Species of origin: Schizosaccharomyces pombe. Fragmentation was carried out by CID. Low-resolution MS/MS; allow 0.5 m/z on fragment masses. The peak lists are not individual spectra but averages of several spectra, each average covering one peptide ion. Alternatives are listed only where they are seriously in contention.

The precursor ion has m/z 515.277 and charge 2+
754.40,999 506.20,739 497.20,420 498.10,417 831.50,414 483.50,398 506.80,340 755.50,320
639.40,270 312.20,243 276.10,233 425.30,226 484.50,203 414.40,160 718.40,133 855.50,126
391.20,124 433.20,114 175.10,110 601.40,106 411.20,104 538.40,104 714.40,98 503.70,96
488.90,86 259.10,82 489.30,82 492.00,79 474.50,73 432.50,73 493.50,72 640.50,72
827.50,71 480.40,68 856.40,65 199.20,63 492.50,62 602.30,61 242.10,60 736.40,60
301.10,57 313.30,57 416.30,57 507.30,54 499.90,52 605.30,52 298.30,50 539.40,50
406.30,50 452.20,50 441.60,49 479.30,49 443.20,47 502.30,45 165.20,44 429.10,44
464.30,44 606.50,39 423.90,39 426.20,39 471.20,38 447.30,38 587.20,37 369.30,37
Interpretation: FQDTLIHR
Posterior probability: 99%
Intensity explained: 47%
Bond coverage: 6 of 7
From protein: Isopentenyl-diphosphate delta-isomerase (idi1, Q10132)
Species: Schizosaccharomyces pombe
Residues the ladder does not order: F1-Q2
Fragment annotation: 175.10 = y1, 259.10 = b2-NH3, 276.10 = b2, 312.20 = y2, 391.20 = b3, 425.30 = y3, 426.20 = y3 isotope, 506.20 = precursor-H2O²⁺, 538.40 = y4, 539.40 = y4 isotope, 605.30 = b5, 639.40 = y5, 640.50 = y5 isotope, 718.40 = b6, 736.40 = y6-H2O, 754.40 = y6, 755.50 = y6 isotope, 827.50 = a7, 855.50 = b7, 856.40 = b7 isotope